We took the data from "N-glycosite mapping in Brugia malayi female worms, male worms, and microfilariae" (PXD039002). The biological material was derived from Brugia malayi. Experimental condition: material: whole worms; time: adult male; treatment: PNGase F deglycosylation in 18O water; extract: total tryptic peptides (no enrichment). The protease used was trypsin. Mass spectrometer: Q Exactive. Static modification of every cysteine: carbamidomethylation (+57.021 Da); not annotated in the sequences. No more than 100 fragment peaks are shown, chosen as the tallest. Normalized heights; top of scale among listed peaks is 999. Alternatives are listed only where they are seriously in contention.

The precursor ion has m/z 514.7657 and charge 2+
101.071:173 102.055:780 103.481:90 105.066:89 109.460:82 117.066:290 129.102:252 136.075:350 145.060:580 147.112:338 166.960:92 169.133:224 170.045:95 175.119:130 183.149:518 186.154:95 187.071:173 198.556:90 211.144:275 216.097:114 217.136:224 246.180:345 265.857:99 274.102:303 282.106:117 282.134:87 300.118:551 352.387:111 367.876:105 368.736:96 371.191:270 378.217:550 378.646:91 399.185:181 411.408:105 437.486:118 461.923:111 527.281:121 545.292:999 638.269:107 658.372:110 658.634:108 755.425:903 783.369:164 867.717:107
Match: SGEPLPSDVK
Conf.: 0.99
Modified residues: none | Mass error: -1.7 ppm | Bond coverage: 6 of 9 | Observed mass: 1027.517 Da | Order not shown by the fragments: S1-G2, P6-D8
Peak identities:
* 102.055 = immonium E
* 117.066 = a2
* 129.102 = y1-H2O
* 145.060 = b2
* 147.112 = y1
* 183.149 = internal PL-CO
* 187.071 = internal GE
* 211.144 = internal PL
* 246.180 = y2
* 274.102 = b3
* 282.106 = internal PSD-H2O
* 300.118 = internal PSD
* 378.217 = y7++
* 399.185 = internal PSDV
* 527.281 = y5-H2O
* 545.292 = y5
* 658.372 = y6
* 755.425 = y7